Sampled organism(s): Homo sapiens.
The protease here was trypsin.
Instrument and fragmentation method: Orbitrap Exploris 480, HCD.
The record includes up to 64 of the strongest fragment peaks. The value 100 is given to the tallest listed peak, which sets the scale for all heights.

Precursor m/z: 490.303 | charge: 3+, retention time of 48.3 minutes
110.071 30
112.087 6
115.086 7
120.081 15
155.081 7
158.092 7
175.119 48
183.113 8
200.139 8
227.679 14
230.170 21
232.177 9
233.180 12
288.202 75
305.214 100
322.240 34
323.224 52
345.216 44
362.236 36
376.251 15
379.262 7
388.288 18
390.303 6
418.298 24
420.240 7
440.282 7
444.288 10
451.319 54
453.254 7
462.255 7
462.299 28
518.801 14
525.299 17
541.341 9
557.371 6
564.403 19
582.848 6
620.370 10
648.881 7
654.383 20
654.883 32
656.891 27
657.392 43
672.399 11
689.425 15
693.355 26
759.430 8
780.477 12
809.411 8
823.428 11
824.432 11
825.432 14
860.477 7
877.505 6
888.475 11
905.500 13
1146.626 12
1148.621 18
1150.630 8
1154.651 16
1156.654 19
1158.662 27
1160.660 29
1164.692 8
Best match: [TMTpro]-RLDSELK[TMTpro]
Posterior probability: 0.70
Runners-up: none of these (0.30)
Measured neutral mass: 1467.887 Da
Fragment assignments:
- 305.214: intact tag
- 451.319: y1
- 345.216: b3 2+
- 564.403: y2
- 689.425: b3
- 905.500: b5
- 780.477: y4
- 888.475: b5-NH3
- 672.399: b3-NH3
- 759.430: b4-NH3
- 453.254: b5 2+
- 877.505: a5
- 112.087: imm. R-NH3
- 557.371: b2-NH3